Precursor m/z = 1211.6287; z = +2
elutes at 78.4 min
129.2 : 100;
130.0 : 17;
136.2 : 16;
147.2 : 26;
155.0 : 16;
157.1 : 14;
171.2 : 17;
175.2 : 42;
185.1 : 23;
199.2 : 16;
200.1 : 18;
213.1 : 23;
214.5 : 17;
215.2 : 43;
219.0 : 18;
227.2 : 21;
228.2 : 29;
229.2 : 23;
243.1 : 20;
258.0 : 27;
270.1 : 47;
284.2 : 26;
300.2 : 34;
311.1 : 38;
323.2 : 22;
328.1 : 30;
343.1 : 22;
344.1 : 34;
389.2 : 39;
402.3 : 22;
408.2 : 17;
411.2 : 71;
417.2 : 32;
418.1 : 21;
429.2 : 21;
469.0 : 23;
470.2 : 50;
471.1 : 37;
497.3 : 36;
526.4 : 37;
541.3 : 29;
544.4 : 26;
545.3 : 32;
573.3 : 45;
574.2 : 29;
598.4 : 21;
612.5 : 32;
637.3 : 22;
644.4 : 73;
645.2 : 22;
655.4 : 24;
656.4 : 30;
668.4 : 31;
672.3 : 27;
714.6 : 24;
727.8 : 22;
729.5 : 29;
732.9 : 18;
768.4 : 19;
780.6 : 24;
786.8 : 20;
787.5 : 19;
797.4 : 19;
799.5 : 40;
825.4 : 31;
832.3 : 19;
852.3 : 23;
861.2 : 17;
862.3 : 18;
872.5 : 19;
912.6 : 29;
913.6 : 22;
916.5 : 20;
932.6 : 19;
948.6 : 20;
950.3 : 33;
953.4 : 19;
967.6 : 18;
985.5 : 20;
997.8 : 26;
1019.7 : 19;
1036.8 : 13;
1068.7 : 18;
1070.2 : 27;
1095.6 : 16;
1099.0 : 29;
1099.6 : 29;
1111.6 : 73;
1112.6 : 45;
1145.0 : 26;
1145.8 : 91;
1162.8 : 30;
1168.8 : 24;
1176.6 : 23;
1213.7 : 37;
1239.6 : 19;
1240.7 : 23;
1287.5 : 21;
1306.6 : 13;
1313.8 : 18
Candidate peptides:
1. VKGPDFPTSGLIVGTQGIEDTYK (confidence 0.99)
Mods: none
Elemental formula: C109H172N26O36
Intensity explained: 25%
Backbone bonds with an ion: 12 of 22
Neutral mass: 2421.243 Da
Assigned peaks: [(129.2, "y1-18"), (136.2, "imm(Y)"), (147.2, "y1"), (228.2, "b2"), (411.2, "y3"), (497.3, "b5"), (526.4, "y4"), (644.4, "b6"), (645.2, "b6 M+1"), (655.4, "y5"), (768.4, "y6"), (799.5, "b16(2+)"), (825.4, "y7"), (953.4, "y8"), (1099.6, "b11"), (1111.6, "y10"), (1112.6, "y10 M+1"), (1306.6, "y12-17")]

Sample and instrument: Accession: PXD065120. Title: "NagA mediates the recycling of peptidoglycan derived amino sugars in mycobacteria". The sample was prepared from Mycolicibacterium smegmatis. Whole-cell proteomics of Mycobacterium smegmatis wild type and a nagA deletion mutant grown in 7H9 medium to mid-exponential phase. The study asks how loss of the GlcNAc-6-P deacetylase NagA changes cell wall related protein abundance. Recorded for this sample: material: whole cells; medium: Middlebrook 7H9; time: mid-exponential phase (OD600 0.8); genotype: wild type. The peptides result from digestion with trypsin. Instrument: Orbitrap Fusion. MS2 resolution: low (0.5 m/z tolerance).